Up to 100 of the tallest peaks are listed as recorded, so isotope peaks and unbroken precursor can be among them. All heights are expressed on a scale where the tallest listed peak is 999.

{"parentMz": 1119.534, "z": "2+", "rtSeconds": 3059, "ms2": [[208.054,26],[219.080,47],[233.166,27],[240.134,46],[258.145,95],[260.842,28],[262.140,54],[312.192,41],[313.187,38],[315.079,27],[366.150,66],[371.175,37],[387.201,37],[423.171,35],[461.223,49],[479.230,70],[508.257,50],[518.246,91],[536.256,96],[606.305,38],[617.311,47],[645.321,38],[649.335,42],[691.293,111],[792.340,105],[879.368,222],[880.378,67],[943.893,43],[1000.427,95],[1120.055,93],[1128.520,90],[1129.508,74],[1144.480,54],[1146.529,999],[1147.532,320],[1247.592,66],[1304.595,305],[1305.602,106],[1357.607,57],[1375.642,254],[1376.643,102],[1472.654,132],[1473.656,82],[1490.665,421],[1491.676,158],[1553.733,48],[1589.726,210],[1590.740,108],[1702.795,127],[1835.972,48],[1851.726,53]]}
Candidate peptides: {"GISMFLVDAGTPGLSTGNEEDK": 0.99}
Modified residues: none
Molecular formula: C95H152N24O36S
Calculated monoisotopic mass: 2237.0522 Da
Intensity explained: 85%
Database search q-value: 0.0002
Protein's organism: Anaerostipes caccae
Order taken from the database: G1-S3, M4-F5, P12-L14, G17-E20, D21-K22
What each peak is: 1146.53: y11, 1490.67: y15, 1147.53: y11 iso1, 1304.60: y13, 1375.64: y14, 879.37: y8, 1589.73: y16, 1491.68: y15 iso1, 1472.65: y15-H2O, 1702.80: y17, 691.29: y6, 1590.74: y16 iso1, 1305.60: y13 iso1, 792.34: y7, 1376.64: y14 iso1, 536.26: b5, 258.15: b3, 518.25: b5-H2O, 1128.52: y11-H2O, 1473.66: y15-H2O iso1, 1129.51: y11-NH3, 479.23: internal-ISMF, 880.38: y8 iso1, 1247.59: y12, 366.15: internal-SMF, 1357.61: y14-H2O, 262.14: y2, 508.26: a5, 219.08: internal-SM, 240.13: b3-H2O, 649.34: b6, 371.18: b4-H2O

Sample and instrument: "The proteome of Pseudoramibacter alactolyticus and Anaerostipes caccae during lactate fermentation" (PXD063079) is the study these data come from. Species in the dataset: Anaerostipes caccae and Pseudoramibacter alactolyticus. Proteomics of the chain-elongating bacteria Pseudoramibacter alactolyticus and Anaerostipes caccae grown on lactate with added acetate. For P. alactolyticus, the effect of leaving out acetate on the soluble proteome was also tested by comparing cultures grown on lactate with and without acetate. Sample conditions: material: cells; time: mid-exponential phase. The protease here was trypsin. Acquired on Q Exactive with HCD.